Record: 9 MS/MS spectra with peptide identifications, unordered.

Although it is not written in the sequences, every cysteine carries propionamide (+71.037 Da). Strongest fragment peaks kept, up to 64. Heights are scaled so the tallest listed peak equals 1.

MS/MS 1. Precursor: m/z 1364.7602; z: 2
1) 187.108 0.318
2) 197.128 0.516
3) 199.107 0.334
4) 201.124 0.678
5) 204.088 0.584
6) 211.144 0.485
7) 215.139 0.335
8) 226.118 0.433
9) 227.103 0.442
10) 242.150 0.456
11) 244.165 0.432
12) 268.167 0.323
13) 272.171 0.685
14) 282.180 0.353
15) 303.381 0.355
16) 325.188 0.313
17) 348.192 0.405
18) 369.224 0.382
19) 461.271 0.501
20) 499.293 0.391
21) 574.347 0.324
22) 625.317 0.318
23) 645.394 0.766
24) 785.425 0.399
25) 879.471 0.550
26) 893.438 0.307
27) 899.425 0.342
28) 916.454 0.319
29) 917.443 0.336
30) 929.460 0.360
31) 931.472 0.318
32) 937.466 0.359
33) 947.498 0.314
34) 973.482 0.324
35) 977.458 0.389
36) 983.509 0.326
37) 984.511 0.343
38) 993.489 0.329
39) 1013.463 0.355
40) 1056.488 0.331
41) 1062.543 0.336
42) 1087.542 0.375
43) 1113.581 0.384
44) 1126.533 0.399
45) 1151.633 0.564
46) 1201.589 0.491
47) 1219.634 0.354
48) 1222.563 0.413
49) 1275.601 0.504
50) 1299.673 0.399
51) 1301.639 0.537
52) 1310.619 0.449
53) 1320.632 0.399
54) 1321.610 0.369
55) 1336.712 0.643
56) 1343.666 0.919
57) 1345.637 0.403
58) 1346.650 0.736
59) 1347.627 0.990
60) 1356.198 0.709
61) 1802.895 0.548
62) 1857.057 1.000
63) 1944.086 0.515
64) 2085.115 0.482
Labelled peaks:
ion	m/z
y17	1857.057
y6	645.394
y18	1944.086
y4	461.271
y20-NH3	2085.115
y3	348.192
b8	785.425
b5	499.293
b3-H2O	282.180
b19-NH3 2+	984.511
y5	574.347
b2	187.108
Call: SVLQAQSASPIFTHVYAALVAIINSK (fairly high, 90%)
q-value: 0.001
Protein's organism: Homo sapiens

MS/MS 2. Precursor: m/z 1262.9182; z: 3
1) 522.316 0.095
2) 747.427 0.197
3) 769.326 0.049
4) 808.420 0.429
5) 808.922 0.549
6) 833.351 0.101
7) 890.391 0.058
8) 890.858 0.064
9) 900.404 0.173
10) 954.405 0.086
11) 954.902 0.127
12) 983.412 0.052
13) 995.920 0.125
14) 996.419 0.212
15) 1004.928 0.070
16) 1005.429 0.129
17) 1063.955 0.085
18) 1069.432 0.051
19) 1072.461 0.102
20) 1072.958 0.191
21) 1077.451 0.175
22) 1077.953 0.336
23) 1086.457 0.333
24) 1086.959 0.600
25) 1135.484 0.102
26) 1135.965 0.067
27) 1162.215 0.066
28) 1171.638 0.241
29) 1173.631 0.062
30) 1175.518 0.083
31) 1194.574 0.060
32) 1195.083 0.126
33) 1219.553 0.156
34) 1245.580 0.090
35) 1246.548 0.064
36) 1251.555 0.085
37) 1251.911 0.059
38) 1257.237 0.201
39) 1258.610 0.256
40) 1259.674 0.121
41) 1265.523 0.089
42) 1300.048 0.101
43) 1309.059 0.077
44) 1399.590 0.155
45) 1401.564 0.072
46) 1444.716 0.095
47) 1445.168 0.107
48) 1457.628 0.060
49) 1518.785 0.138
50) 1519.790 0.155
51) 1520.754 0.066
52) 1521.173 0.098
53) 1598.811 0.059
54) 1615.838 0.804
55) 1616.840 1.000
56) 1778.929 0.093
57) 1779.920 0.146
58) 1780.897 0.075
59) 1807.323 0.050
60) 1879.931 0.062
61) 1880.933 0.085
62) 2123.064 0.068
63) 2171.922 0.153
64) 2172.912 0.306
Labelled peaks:
ion	m/z
y14 13C	1616.840
y14	1615.838
b19 2+ 13C	1086.959
y14 2+ 13C	808.922
y14 2+	808.420
b19-NH3 2+	1077.953
b19 2+	1086.457
b19 13C	2172.912
y10	1171.638
b18-NH3 2+	996.419
p-NH3 3+	1257.237
y6	747.427
b19-H2O 2+	1077.451
b8	900.404
y13 13C	1519.790
b13	1399.590
b19	2171.922
y13	1518.785
b18 2+ 13C	1005.429
b17 2+ 13C	954.902
y20 2+ 13C	1195.083
b18-H2O 2+	995.920
b15 2+	833.351
b23-NH3 2+	1300.048
y4	522.316
b17 2+	954.405
y16 13C	1880.933
b18 2+	1004.928
y16	1879.931
y20 2+	1194.574
y14-NH3	1598.811
Call: SSEPVREDSSGMHHENQTYPPYSPQAQPQPIHR (fairly high, 90%)
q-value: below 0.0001
Protein's organism: Homo sapiens

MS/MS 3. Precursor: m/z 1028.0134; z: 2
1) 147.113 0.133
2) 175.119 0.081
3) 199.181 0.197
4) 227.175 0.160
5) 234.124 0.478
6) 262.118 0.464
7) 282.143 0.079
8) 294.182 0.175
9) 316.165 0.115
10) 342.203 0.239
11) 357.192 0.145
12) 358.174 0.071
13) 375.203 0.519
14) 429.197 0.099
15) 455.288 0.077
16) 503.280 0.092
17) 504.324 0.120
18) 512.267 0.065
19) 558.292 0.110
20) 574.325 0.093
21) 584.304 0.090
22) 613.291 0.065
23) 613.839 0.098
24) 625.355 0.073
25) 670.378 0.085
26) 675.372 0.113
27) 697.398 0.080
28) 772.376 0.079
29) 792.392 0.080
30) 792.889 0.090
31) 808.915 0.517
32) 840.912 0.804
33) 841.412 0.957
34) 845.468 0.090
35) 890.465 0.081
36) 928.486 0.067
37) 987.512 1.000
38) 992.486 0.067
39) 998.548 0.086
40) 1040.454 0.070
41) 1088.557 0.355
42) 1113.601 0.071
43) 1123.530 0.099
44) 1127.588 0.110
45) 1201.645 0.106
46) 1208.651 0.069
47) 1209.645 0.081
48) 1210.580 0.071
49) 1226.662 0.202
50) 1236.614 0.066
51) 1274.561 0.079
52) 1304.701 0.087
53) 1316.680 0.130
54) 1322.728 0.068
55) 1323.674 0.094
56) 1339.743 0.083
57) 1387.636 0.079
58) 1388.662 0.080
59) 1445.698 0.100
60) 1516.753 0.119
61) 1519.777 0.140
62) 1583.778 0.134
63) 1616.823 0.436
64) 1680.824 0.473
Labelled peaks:
ion	m/z
y14 2+ 13C	841.412
y14 2+	840.912
b3	375.203
y14-CH4SO 2+	808.915
a2	234.124
y14	1680.824
b2	262.118
y14-CH4SO	1616.823
y2	294.182
b3-H2O	357.192
y13-CH4SO	1519.777
y13	1583.778
y1	147.113
int(PPSYL)	558.292
y9	1123.530
y7	845.468
y13 2+ 13C	792.889
y13 2+	792.392
int(PPS)	282.143
b3-NH3	358.174
b10	1210.580
y8	992.486
y10	1236.614
Call: NFLPPSYLMM[Oxidation]GFSFLFK (fairly high, 85%); alternatively NFLPPSYLM[Oxidation]MGFSFLFK (very low, 15%)
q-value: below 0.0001
Protein's organism: Homo sapiens

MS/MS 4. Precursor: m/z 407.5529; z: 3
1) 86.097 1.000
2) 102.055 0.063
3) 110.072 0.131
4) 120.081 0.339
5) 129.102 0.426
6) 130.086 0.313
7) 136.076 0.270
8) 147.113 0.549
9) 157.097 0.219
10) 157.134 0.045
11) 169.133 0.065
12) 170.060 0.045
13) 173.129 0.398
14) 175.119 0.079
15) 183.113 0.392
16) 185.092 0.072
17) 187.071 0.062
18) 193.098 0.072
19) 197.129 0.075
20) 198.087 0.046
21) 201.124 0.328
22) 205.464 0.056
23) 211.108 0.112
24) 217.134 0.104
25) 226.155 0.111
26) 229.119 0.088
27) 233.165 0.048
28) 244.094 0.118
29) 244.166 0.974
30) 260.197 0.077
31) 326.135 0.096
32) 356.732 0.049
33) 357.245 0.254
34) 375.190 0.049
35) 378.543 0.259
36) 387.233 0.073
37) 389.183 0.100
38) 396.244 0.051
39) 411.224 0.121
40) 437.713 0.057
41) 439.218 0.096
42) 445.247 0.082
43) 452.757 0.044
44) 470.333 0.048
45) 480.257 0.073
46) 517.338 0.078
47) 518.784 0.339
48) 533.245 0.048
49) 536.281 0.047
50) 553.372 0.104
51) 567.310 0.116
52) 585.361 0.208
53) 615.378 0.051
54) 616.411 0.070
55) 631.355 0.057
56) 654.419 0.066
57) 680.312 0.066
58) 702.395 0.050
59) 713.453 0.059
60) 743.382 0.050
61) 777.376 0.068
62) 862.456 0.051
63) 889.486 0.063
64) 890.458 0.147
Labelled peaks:
ion	m/z
imm L/I	86.097
y1	147.113
y1-H2O	129.102
imm F	120.081
y8 2+	518.784
y1-NH3	130.086
y9 3+	378.543
y3	357.245
a2	157.097
y9 2+	567.310
y7 2+	445.247
y2	260.197
b2	185.092
y7	889.486
int(FNDR)	533.245
Call: SPFNDRFPLK (high, 99%)
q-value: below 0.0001
Protein's organism: Homo sapiens

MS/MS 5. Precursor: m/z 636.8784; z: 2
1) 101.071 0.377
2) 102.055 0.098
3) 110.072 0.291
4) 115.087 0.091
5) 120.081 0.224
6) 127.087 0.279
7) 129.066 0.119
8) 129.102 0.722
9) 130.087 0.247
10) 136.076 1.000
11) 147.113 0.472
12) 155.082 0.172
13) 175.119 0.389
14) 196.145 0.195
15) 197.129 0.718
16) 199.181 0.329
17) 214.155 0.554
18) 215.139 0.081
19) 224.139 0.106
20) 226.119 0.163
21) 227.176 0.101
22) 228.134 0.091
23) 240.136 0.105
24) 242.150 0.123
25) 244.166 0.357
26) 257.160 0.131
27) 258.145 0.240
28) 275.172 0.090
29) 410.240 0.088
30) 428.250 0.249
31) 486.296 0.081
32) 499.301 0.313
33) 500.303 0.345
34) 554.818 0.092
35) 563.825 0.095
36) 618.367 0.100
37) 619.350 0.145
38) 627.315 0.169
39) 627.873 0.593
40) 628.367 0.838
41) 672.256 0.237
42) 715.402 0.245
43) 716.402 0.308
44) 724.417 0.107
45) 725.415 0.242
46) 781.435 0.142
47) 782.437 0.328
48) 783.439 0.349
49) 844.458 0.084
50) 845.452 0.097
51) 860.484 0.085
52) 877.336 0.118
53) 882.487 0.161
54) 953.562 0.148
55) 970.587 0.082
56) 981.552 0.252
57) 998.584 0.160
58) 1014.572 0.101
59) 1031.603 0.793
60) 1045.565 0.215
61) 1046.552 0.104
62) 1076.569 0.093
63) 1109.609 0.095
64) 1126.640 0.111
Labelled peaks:
ion	m/z
p-NH3 2+	628.367
y9	1031.603
y1-H2O	129.102
p-H2O 2+	627.873
a2	214.155
y1	147.113
a1	101.071
int(RPFV)	500.303
b9-NH3	981.552
y1-NH3	130.087
y2-NH3	258.145
imm F	120.081
b8-NH3	882.487
b9	998.584
y2-H2O	257.160
b2	242.150
b10	1126.640
b2-H2O	224.139
y9-NH3	1014.572
y5	618.367
b10 2+	563.825
b10-NH3	1109.609
b10-H2O 2+	554.818
y2	275.172
a9	970.587
Call: QIGSLRPFVQK (fairly high, 90%)
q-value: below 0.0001
Protein's organism: Homo sapiens

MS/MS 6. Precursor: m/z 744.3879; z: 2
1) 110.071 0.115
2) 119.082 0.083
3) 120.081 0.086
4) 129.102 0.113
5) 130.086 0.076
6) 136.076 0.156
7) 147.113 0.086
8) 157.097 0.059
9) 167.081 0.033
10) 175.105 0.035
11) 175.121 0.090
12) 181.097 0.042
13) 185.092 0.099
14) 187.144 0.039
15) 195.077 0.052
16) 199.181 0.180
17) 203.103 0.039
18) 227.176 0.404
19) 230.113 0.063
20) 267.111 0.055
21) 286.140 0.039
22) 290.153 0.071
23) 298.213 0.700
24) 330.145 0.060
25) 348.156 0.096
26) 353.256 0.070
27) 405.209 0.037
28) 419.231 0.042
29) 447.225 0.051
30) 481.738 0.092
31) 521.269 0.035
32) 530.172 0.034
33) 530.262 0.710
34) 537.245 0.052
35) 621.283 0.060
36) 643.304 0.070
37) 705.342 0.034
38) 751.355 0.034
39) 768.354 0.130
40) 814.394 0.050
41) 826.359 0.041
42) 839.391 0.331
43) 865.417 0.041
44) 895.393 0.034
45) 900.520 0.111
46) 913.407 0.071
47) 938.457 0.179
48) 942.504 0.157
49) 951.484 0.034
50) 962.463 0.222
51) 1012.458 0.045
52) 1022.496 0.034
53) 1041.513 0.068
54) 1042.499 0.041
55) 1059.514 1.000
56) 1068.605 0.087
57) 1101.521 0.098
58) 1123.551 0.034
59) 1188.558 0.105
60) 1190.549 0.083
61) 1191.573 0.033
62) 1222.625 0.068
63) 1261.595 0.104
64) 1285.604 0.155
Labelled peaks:
ion	m/z
y9	1059.514
y9 2+	530.262
b3	298.213
b2	227.176
y8	962.463
a2	199.181
y1-H2O	129.102
y11	1261.595
y8 2+	481.738
y1	147.113
y10	1190.549
y1-NH3	130.086
y9-H2O	1041.513
y7	865.417
y9-NH3	1042.499
Call: LLAMPPNETCTVK (high, 99%)
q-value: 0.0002
Protein's organism: Homo sapiens

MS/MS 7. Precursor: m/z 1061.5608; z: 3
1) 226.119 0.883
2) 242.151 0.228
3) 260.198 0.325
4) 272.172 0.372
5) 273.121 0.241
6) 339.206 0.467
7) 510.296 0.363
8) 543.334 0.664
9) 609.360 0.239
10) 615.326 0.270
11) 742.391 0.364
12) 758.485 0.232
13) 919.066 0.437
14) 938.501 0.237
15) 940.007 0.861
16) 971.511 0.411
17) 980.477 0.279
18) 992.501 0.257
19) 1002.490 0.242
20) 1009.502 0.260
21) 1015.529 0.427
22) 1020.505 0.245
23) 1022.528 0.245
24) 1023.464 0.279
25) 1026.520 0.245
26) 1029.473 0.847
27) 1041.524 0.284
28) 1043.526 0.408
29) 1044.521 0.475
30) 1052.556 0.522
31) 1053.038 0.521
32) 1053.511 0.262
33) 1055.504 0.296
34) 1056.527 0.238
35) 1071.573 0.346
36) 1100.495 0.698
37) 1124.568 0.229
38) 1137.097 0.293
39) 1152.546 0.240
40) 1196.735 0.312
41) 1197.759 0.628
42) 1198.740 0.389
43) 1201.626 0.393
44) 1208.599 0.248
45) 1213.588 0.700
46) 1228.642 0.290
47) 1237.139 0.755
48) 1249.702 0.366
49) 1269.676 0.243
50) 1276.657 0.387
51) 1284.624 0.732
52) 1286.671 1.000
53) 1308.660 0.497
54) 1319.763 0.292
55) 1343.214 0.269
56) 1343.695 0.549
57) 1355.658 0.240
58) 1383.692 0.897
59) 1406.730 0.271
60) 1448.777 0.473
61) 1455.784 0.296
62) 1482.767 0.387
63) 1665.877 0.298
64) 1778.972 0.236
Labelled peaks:
ion	m/z
y22 2+	1286.671
y21 2+	1237.139
int(PQI)	339.206
y16 2+	971.511
y20 2+	1201.626
y26-NH3 2+	1482.767
y18 2+	1071.573
y2	260.198
y14	1665.877
y25 2+	1455.784
y19 2+	1137.097
y21-NH3 2+	1228.642
b10	1041.524
y23 2+	1343.214
b3	273.121
y15	1778.972
Call: SNAPQIVAEMLSYLETADYSIREEIVLK (fairly high, 90%)
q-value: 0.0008
Protein's organism: Homo sapiens

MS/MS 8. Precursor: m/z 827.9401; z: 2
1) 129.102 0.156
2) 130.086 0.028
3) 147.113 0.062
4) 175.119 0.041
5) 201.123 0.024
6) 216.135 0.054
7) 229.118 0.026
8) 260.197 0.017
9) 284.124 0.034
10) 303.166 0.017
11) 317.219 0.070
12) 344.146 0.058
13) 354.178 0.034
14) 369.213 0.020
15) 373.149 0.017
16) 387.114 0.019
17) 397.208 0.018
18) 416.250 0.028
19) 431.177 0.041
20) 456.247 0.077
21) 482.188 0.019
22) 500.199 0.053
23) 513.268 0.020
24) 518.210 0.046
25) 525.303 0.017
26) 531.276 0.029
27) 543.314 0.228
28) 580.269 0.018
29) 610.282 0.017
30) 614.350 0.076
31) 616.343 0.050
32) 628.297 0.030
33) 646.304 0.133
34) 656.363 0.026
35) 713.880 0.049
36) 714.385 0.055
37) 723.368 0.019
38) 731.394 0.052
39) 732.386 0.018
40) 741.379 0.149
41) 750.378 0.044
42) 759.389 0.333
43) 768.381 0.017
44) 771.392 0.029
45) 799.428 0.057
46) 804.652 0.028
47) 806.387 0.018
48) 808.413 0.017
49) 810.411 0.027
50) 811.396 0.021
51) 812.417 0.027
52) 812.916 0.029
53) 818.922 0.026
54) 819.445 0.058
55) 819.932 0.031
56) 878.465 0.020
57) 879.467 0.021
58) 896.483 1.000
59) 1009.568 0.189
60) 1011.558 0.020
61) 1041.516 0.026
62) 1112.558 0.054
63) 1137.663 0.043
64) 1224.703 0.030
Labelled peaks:
ion	m/z
y9	896.483
b7	759.389
y5	543.314
y10	1009.568
y1-H2O	129.102
b7-H2O	741.379
b6	646.304
y6	614.350
y3	317.219
y1	147.113
b3	344.146
y8	799.428
y14 2+ 13C	714.385
int(SK)	216.135
b11	1112.558
b5-H2O	500.199
a7	731.394
y14 2+	713.880
b5	518.210
y11	1137.663
b4	431.177
int(PEG)	284.124
int(PGQA)	354.178
b6-H2O	628.297
y12	1224.703
y15 2+	771.392
y1-NH3	130.086
int(SSKL)	416.250
b2	229.118
b10	1041.516
y13 2+	656.363
a2	201.123
y9-H2O 13C	879.467
y9-H2O	878.465
int(PEGL)	397.208
int(PGQAPE)	580.269
y5-H2O	525.303
int(SSK)	303.166
y2	260.197
Call: LDDSSKLPGQAPEGLK (high, 99%)
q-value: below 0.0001
Protein's organism: Homo sapiens

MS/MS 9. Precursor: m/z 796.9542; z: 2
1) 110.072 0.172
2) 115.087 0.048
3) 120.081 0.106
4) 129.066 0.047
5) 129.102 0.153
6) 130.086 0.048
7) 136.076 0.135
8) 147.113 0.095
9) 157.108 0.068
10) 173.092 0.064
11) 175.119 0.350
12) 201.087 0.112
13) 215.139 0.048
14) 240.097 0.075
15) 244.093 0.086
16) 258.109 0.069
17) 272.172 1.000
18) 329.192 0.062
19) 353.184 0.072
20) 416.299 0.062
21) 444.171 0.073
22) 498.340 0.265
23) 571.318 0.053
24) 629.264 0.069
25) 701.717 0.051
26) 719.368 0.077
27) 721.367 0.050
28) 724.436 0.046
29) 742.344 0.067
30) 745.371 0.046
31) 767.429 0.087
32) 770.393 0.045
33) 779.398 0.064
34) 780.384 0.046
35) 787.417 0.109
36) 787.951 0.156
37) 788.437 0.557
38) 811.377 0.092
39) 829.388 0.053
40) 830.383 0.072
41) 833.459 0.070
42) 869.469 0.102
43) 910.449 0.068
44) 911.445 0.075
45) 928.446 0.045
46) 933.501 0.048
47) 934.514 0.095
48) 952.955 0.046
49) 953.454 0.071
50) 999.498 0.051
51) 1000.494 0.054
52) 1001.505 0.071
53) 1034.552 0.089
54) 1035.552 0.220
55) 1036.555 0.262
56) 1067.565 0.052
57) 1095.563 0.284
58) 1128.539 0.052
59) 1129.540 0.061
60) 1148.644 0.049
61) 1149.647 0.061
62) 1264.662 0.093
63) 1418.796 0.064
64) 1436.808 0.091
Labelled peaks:
ion	m/z
p-NH3 2+	788.437
y1	175.119
b9	1095.563
y4	498.340
p-H2O 2+	787.951
b7	869.469
y1-H2O	157.108
b12	1418.796
a9	1067.565
y6	724.436
b6	770.393
Call: RPCTIQVPEPILR (fairly high, 90%)
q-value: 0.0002
Protein's organism: Homo sapiens

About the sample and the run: Organism: Homo sapiens. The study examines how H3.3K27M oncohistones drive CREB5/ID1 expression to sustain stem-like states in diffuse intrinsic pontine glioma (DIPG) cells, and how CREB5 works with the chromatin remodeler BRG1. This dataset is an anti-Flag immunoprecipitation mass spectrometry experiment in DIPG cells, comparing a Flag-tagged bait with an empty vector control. Proteins were proteolysed with trypsin. Precursors were fragmented using HCD; instrument: Q Exactive HF.